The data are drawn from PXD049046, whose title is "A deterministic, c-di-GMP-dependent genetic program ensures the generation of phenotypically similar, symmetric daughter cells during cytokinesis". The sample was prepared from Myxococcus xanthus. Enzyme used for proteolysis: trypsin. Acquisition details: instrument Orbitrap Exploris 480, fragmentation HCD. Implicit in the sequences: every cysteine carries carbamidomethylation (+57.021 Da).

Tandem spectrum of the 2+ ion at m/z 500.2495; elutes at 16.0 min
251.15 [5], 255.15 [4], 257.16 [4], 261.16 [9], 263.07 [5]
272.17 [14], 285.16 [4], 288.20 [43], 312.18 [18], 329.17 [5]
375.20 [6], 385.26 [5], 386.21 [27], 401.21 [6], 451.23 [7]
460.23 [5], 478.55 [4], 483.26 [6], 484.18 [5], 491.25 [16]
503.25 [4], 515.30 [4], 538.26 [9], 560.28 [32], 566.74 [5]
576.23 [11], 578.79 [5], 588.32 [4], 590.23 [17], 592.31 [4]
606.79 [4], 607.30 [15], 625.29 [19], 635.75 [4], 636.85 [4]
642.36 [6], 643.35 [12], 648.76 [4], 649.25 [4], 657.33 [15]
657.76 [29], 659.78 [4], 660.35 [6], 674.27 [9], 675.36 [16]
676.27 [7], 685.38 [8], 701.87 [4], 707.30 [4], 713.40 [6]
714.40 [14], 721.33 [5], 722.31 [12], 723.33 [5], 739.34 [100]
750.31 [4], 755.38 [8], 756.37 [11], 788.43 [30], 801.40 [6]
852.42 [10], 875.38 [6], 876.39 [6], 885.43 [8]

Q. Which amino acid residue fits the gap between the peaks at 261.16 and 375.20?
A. The separation is 114.04, consistent with asparagine (N) at residue mass 114.04.

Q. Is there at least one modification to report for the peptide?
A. No modification to report.

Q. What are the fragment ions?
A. 451.23 y3, 538.26 y4, 625.29 y5, 739.34 y6, 852.42 y7, 261.16 b2, 375.20 b3, 721.33 y6-H2O, 722.31 y6-NH3, 491.25 precursor-H2O++

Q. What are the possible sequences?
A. FINSSFER
Confidence: 0.99

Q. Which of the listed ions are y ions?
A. y3, y4, y5, y6 and y7.

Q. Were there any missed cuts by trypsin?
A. Zero.